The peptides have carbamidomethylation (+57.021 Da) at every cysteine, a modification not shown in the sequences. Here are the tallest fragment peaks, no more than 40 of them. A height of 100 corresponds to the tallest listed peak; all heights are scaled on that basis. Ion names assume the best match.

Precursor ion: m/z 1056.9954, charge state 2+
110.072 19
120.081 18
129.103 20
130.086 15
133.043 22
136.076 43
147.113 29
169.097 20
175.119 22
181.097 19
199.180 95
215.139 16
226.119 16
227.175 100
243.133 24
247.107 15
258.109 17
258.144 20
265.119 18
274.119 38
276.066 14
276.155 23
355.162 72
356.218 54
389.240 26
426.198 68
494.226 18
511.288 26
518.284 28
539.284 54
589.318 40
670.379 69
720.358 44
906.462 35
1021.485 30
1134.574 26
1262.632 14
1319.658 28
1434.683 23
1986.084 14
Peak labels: 129.103 (y1-H2O) | 130.086 (y1-NH3) | 133.043 (imm C(cam)) | 136.076 (imm Y) | 147.113 (y1) | 199.180 (a2) | 215.139 (internal LE-CO) | 227.175 (b2) | 243.133 (internal LE) | 258.144 (y2-H2O) | 276.066 (internal CD) | 276.155 (y2) | 356.218 (b3) | 389.240 (y3) | 518.284 (y4) | 589.318 (y5) | 720.358 (y6) | 906.462 (y8) | 1021.485 (y9) | 1134.574 (y10) | 1262.632 (y12) | 1319.658 (y13) | 1434.683 (y14)
Assignment: LLEYCDGGALDSVMAELEK, 99%
Molecular formula: C90H145N21O33S2; Calculated mass: 2111.9755 Da; Precursor mass error: +0.3 ppm; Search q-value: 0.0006; Precursor neutral mass: 2111.976 Da; Stretches of unproven order: Y4-C5, G8-A9, S12-V13

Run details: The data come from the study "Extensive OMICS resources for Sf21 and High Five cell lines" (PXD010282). The study covers Spodoptera frugiperda and Trichoplusia ni. Recorded for this sample: strain: Sf21; material: cells; extract: tryptic peptides, high pH reversed-phase prefractionated; method: MaxQuant Andromeda peak list, HCD FTMS. Digestion of the proteins employed trypsin. Peaks come from MaxQuant's processed lists, in which most multiply charged fragments are given as 1+.